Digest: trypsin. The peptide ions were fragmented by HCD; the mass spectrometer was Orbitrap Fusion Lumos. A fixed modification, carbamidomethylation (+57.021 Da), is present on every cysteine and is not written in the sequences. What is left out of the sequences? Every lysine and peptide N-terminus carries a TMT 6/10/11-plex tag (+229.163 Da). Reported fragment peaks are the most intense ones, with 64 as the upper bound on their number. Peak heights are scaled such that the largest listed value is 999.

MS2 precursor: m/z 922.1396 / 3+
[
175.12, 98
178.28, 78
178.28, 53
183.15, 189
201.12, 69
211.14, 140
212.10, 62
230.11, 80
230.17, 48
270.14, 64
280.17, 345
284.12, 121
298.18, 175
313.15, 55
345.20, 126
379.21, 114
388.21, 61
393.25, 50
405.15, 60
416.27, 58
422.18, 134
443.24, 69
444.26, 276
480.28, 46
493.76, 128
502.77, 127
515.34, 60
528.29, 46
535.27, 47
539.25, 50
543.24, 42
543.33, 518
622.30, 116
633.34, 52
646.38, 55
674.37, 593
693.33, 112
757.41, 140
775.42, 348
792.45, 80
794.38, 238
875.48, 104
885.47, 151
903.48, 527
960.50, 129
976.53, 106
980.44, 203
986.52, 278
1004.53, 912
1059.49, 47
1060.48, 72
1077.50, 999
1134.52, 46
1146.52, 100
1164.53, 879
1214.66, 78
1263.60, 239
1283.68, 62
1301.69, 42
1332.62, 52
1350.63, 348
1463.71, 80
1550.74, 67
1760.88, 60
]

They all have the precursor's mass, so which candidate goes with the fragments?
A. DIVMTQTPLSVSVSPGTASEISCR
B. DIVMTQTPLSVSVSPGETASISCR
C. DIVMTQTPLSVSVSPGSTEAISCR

Option B. Matched b and y ions per candidate: 10 for A, 13 for B and 10 for C.

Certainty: 0.98
Assigned peaks:
y1: 175.12
y3: 422.18
y4: 535.27
y5: 622.30
y6: 693.33
y7: 794.38
y9: 980.44
y10: 1077.50
y10 2+: 539.25
y11: 1164.53
y12: 1263.60
y13: 1350.63
b1: 345.20
y3-NH3: 405.15
y10-H2O: 1059.49
y10-NH3: 1060.48
y11-H2O: 1146.52
y13-H2O: 1332.62
int(PLS-H2O): 280.17
int(PGE): 284.12
int(PLS): 298.18
int(PGETAS): 543.24
tag ion: 230.17